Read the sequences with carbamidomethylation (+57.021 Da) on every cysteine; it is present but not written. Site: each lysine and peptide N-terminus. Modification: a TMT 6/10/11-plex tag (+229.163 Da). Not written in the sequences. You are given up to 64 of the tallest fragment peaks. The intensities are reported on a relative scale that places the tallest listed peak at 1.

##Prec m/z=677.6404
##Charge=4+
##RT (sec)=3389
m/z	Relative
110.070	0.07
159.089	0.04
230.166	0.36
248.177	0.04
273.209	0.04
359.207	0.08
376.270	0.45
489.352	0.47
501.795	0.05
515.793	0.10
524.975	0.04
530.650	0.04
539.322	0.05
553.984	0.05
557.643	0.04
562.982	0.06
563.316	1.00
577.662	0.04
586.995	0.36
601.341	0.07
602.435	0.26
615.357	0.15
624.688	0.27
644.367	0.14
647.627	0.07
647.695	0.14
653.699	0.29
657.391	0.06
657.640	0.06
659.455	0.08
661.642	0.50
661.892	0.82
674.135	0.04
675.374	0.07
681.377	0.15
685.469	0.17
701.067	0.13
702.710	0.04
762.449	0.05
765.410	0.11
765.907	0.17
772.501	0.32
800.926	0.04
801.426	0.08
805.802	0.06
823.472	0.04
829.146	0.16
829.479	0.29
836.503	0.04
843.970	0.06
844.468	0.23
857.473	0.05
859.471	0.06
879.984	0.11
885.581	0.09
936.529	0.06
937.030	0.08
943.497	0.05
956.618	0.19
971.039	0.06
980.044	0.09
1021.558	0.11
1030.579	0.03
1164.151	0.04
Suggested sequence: EAKNEAKNDALSM[Oxidation]IIK
Match probability: 99%
PTMs: oxidation on M13
Elemental formula: C107[13C]16H211N25[15N]4O35S
Explained intensity: 69%
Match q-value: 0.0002
Organism: Mus musculus
Neutral mass: 2706.532 Da
Residues the ladder does not order: A2-E5, A6-N8
Annotated peaks: 230.166 tag ion, 359.207 b1, 376.270 y1, 489.352 y2, 515.793 b5^2+, 524.975 b8^3+, 563.316 b9^3+, 586.995 b10^3+, 601.341 internal KNE, 602.435 y3, 624.688 b11^3+, 653.699 b12^3+, 661.642 precursor-64^4+, 661.892 precursor-64^4+ isotope, 685.469 y4-64, 702.710 b13^3+, 772.501 y5-64, 836.503 y5, 844.468 b9^2+, 879.984 b10^2+, 885.581 y6-64, 936.529 b11^2+, 937.030 b11^2+ isotope, 956.618 y7-64, 971.039 b12-18^2+, 980.044 b12^2+, 1030.579 b5

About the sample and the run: Taxon: Mus musculus. Proteolysis was carried out with trypsin. Tandem mass spectra were obtained on Orbitrap Exploris 240 by means of HCD fragmentation.